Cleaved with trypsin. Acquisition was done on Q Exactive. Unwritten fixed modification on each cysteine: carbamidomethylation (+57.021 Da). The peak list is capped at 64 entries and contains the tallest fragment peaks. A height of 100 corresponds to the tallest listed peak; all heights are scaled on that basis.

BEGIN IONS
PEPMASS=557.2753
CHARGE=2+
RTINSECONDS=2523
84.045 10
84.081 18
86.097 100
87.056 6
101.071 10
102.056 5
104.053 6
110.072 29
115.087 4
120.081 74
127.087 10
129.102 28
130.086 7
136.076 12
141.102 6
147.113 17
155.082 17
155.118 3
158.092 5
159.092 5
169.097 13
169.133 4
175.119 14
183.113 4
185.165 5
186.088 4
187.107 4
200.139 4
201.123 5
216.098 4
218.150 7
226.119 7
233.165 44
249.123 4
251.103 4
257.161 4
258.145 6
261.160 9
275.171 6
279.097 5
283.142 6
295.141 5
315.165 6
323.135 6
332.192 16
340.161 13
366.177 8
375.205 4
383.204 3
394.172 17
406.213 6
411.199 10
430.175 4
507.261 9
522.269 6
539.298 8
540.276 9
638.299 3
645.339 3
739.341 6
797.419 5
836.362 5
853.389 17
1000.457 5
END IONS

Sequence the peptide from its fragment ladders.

For the precursor at m/z 557.2753 in charge state 2+, the neutral mass is 1112.536 Da.

y series, C-terminal end first, starting from the mass of water plus a proton (19.018):
y1 147.113: +128.095 = K
y2 275.171: +128.058 = Q
y3 406.213: +131.042 = M
y4 507.261: +101.048 = T
y5 638.299: +131.038 = M
y6 739.341: +101.042 = T
y7 853.389: +114.048 = N
y8 1000.457: +147.068 = F
From the final y ion to the full peptide (MH+): 113.09 = L/I

With a proton (1.007) as the starting point, the b ladder from the N-terminus reads:
b2 261.160: +260.153 = a mass that would fit F + L/I
b3 375.205: +114.045 = N

The spectrum matches LFNTMTMQK, whose calculated mass is 1112.536 Da. The ladders do not distinguish L from I.

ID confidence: 99%
Fragment matches:
84.05	immonium Q-NH3
84.08	immonium K-NH3
86.10	immonium L/I
87.06	immonium N
101.07	immonium Q
104.05	immonium M
120.08	immonium F
129.10	y1-H2O
130.09	y1-NH3
147.11	y1
216.10	int(NT)
233.17	a2
257.16	y2-H2O
258.15	y2-NH3
261.16	b2
275.17	y2
375.21	b3
406.21	y3
507.26	y4
638.30	y5
739.34	y6
836.36	y7-NH3
853.39	y7
1000.46	y8